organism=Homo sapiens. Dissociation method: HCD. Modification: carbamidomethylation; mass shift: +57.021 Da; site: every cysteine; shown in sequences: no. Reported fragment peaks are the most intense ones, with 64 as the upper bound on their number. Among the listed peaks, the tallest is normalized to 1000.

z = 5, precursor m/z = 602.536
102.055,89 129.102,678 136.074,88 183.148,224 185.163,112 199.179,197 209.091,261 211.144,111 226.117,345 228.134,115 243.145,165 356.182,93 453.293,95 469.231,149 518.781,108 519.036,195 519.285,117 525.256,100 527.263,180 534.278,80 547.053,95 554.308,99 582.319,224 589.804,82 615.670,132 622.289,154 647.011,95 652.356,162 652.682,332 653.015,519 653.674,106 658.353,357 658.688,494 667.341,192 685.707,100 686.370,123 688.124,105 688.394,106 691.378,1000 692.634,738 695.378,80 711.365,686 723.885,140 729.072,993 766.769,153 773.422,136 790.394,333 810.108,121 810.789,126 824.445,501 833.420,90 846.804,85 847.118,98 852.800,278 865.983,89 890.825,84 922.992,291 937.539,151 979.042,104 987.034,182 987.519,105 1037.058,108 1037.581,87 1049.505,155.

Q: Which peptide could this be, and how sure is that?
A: {"NKPIEEIIVQNGKVIGVKSEGEIARCK": "99%"}

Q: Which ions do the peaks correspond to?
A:
m/z 691.378: y19^3
m/z 729.072: y20^3
m/z 711.365: b6
m/z 129.102: y1-H2O
m/z 824.445: b7
m/z 658.688: y18^3 iso1
m/z 658.353: y18^3
m/z 226.117: b2-NH3
m/z 922.992: y17^2
m/z 852.800: y23^3
m/z 582.319: b5
m/z 183.148: internal PI-CO
m/z 667.341: y12^2
m/z 987.034: y18^2
m/z 243.145: b2
m/z 1049.505: y9
m/z 766.769: y21^3
m/z 937.539: b8
m/z 469.231: internal PIEE
m/z 723.885: y13^2
m/z 773.422: y14^2
m/z 615.670: y17^3
m/z 228.134: internal VQ
m/z 211.144: internal PI
m/z 525.256: y9^2
m/z 356.182: b6^2
m/z 833.420: y7
m/z 865.983: y16^2
m/z 102.055: imm. E
m/z 534.278: y4

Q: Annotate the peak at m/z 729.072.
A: The annotation at m/z 729.072 is y20^3, which stands for the last 20 residues (IVQNGKVIGVKSEGEIARCK), charge 3+.

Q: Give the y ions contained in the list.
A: y4, y7, y9, y12, y13, y14, y16, y17, y18, y19, y20, y21 and y23.

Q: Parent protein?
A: Rab GDP dissociation inhibitor beta (GDI2, P50395), residues 252 to 278.